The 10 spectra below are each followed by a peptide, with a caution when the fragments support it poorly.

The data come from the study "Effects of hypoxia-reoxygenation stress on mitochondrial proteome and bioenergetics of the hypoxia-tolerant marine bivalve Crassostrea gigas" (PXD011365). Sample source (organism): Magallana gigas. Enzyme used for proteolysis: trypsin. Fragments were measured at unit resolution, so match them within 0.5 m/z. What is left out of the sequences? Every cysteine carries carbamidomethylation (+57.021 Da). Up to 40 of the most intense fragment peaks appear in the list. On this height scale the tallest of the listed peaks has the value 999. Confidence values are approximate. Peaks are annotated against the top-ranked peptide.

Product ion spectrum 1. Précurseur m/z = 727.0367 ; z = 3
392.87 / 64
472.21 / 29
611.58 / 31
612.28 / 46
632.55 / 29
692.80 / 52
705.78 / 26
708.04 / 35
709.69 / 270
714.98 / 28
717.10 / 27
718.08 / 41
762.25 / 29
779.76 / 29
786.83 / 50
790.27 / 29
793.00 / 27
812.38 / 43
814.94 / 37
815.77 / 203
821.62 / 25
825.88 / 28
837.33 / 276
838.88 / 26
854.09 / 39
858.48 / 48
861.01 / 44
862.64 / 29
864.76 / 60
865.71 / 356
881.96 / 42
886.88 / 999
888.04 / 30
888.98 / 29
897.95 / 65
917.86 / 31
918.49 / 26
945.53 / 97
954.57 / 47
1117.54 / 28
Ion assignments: y4 472.21; y12^2+ 709.69; y14^2+ 838.88; b9 1117.54; b15^2+ 897.95; b16^2+ 954.57; b16-H2O^2+ 945.53; y15-H2O^2+ or y15-NH3^2+ 886.88
Hits:
#1 LFELEEQDLFSDLQSLPR: 0.90
Error: +1.7 ppm
Matched intensity: 45%
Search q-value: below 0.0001
Taxon: Magallana gigas
Residues the ladder does not order: L1-L4, Q7-L9, F10-Q14, P17-R18

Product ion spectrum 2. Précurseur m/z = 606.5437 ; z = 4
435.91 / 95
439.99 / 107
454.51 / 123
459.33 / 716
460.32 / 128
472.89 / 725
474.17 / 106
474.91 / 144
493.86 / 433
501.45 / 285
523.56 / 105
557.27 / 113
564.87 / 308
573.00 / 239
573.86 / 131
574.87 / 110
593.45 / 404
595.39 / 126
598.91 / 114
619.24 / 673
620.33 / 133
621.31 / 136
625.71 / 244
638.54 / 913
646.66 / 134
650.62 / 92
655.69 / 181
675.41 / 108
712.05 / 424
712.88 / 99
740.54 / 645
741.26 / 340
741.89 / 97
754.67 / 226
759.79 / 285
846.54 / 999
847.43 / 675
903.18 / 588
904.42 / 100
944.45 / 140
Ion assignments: y5 459.33; y6 619.24; y8 847.43; y9 944.45; y9^2+ 472.89; y10^2+ 501.45; b9^2+ 523.56; b10^2+ 573.00; b11^2+ 638.54; b12^2+ 712.05; b13^2+ 740.54; b15^2+ 846.54; b15^3+ 564.87; b16^2+ 903.18; b6-NH3 621.31; y5 iso1 460.32
Hits:
#1 KLHGDSPYFVMFGPDICGPGTK: 0.99
Error: +0.3 ppm
Matched intensity: 66%
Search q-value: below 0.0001
Residues the ladder does not order: K1-F9, G18-K22

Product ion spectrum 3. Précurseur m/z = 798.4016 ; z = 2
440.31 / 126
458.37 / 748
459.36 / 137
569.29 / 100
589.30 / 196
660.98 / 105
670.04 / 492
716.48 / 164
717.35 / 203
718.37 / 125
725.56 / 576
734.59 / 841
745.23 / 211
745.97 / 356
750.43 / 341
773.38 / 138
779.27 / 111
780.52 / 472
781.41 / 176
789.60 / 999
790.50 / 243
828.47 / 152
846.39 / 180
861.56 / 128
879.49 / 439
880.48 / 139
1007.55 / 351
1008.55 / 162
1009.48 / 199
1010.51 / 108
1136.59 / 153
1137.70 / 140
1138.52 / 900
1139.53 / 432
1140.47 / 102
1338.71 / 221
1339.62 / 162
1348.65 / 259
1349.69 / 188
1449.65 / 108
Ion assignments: y4 458.37; y6 750.43; y7 879.49; y8 1007.55; y9 1136.59; y11 1338.71; y11^2+ 670.04; y12^2+ 734.59; b5 589.30; b6 717.35; b7 846.39; b8 1009.48; b9 1138.52; b11 1348.65; b12 1449.65; y11-H2O^2+ 660.98; b7-H2O 828.47; y4-H2O or y7^2+ 440.31; y5-H2O or y9^2+ 569.29; b12^2+ or y12-H2O^2+ 725.56; p-H2O^2+ 789.60; y4 iso1 459.36; y7 iso1 880.48; y8 iso1 1008.55; b8 iso1 1010.51; b9 iso1 1139.53; y11 iso1 1339.62; b11 iso1 1349.69
Hits:
#1 KEAMEKEYEPLTK: 0.99
Error: -1.6 ppm
Matched intensity: 79%
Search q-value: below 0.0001
Residues the ladder does not order: A3-M4, P10-L11

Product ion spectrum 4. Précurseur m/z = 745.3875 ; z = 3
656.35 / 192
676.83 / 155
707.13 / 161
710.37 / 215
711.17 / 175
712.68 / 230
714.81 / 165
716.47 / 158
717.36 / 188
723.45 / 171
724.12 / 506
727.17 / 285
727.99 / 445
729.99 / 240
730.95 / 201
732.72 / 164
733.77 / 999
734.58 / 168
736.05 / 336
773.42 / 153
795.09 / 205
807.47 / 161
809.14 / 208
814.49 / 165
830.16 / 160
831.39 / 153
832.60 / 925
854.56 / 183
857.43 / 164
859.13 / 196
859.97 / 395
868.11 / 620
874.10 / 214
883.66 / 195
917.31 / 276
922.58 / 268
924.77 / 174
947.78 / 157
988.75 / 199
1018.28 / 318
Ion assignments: y7 922.58; y14^2+ 832.60; y15^2+ 868.11; y16^2+ 924.77
Hits:
#1 QEELAGTIQNDILKEFMVR: 0.90
Error: -0.3 ppm
Matched intensity: 19%
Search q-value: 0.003
Residues the ladder does not order: Q1-E3, G6-I12, L13-R19

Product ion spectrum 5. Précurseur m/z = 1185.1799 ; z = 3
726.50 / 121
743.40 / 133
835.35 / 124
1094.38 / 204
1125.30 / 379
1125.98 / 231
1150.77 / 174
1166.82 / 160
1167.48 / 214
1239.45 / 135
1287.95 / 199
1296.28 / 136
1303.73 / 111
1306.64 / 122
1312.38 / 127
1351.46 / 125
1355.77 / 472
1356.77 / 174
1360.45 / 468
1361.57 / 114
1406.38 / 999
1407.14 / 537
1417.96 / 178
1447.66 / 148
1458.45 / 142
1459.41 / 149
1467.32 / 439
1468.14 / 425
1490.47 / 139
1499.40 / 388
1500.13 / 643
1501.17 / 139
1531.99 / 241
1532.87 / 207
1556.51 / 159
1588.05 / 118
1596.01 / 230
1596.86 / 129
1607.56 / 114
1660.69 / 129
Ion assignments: y7 835.35; y13 1447.66; y20^2+ 1125.30; y23^2+ 1312.38; y24^2+ 1355.77; y25^2+ 1406.38; y26^2+ 1499.40; b6 743.40; b22^2+ 1239.45; b23^2+ 1296.28; b24^2+ 1360.45; b25^2+ 1417.96; b26^2+ 1467.32; b27^2+ 1531.99; b28^2+ 1596.01; b29^2+ 1660.69
Hits:
#1 DNLTLWTSDMQGEDSEQRGGEQLQDVEQEES: 0.90
Error: +3.0 ppm
Matched intensity: 49%
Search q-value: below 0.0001
Residues the ladder does not order: D1-L5, D9-Q11, G12-R18, G19-Q22, E30-S31

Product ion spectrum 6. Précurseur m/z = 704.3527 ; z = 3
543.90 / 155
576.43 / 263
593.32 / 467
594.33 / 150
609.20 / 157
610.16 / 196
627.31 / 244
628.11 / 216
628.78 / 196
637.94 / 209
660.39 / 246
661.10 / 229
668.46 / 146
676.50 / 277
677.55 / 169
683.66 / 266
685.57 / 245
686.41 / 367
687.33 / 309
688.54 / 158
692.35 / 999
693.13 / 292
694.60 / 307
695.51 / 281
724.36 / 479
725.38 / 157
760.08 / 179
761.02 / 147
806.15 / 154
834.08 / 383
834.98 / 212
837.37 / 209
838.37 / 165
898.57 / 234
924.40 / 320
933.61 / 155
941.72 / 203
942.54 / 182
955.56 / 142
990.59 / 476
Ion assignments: y5 593.32; y6 724.36; y7 837.37; y8 924.40; y18^2+ 990.59; b10^2+ 543.90; b12^2+ 637.94; b13^2+ 694.60; b14^2+ 760.08; y6 iso1 725.38
Hits:
#1 MPADEKEALTTSLMGIFEK: 0.90
Error: +1.7 ppm
Matched intensity: 29%
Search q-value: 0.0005
Residues the ladder does not order: P2-T10, G15-K19

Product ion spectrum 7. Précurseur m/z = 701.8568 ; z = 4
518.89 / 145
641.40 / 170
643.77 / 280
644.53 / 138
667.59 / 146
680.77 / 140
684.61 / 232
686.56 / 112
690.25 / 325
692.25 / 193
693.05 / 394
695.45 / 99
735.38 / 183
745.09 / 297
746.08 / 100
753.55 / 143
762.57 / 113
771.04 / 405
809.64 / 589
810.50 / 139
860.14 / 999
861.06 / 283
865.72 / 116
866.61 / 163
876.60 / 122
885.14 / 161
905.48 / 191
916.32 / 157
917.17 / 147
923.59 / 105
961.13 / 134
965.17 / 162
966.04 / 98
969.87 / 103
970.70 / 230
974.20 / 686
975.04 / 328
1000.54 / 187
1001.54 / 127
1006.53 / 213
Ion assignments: y14^2+ 771.04; y16^2+ 885.14; y18^2+ 969.87; b8 866.61; b9 923.59; b10^2+ 518.89; b7-H2O 735.38; b9-H2O 905.48; b7 or b15-H2O^2+ 753.55
Hits:
#1 [Acetyl]-SKPAQQAIGIDLGTTYSCVGVFQHGK: 0.90
Error: +0.6 ppm
Matched intensity: 18%
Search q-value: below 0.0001
Residues the ladder does not order: S1-I8, D11-L12, G13-K26

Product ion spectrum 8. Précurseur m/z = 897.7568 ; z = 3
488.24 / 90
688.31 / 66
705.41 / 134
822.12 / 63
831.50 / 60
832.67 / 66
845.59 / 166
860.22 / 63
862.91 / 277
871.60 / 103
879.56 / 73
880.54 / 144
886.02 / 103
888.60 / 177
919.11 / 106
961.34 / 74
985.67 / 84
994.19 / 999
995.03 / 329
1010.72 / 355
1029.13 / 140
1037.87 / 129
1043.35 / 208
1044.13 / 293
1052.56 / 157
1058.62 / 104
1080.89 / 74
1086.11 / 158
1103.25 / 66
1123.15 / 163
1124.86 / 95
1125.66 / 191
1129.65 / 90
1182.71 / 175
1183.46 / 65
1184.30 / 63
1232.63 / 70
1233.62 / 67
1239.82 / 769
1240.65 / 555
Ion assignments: y4 488.24; y15^2+ 845.59; y18^2+ 994.19; y19^2+ 1043.35; y20^2+ 1124.86; y21^2+ 1182.71; y22^2+ 1239.82; b6 705.41; b16^2+ 880.54; y16-H2O^2+ 886.02; b15-H2O^2+ 822.12; b16-H2O^2+ 871.60
Hits:
#1 NVNDYVPTVYGLGMHVEVTDPEDK: 0.90
Error: -1.8 ppm
Matched intensity: 43%
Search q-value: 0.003
Residues the ladder does not order: N1-V2, P7-V9, Y10-V16, E17-D20, P21-K24

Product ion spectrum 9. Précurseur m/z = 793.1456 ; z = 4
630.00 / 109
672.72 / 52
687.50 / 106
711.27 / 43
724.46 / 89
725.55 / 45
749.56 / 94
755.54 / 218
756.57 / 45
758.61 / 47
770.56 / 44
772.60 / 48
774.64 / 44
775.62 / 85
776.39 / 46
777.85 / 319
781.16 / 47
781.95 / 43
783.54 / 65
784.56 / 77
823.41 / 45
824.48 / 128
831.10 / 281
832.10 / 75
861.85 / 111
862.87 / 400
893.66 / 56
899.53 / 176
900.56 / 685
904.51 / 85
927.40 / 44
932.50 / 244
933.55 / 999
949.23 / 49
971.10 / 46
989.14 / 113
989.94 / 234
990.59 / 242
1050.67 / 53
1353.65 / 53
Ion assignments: y6 724.46; y14^2+ 831.10; y23^3+ 824.48; y24^3+ 862.87; y25^3+ 900.56; y28^3+ 989.94; b16^2+ 755.54; b20-H2O^2+ 990.59; y6 iso1 725.55
Hits:
#1 TTGIVLDSGDGVSHAVPIYDGYDLPHAIMR: 0.90
Error: -0.5 ppm
Matched intensity: 40%
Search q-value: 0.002
Taxon: Magallana gigas
Residues the ladder does not order: G3-V5, S8-V16, P17-L24, P25-R30

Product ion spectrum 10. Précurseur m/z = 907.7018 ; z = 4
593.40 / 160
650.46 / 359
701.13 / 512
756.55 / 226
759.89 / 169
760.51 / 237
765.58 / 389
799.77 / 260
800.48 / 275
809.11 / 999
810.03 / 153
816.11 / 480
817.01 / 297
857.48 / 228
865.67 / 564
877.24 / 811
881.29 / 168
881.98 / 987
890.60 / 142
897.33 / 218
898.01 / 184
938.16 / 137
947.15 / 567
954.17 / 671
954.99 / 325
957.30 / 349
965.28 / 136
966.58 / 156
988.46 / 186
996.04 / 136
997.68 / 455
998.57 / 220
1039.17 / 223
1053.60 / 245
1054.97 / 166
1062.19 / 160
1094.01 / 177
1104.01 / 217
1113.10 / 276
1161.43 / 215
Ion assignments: y16^2+ 897.33; b13^2+ 765.58; b18^2+ 1054.97; b21^3+ 809.11; b25^3+ 957.30; y8-NH3 or b7-H2O 857.48
Hits:
#1 SYHRTVMSLLLMPFSACLQSTDQSDIDSLIAK: 0.60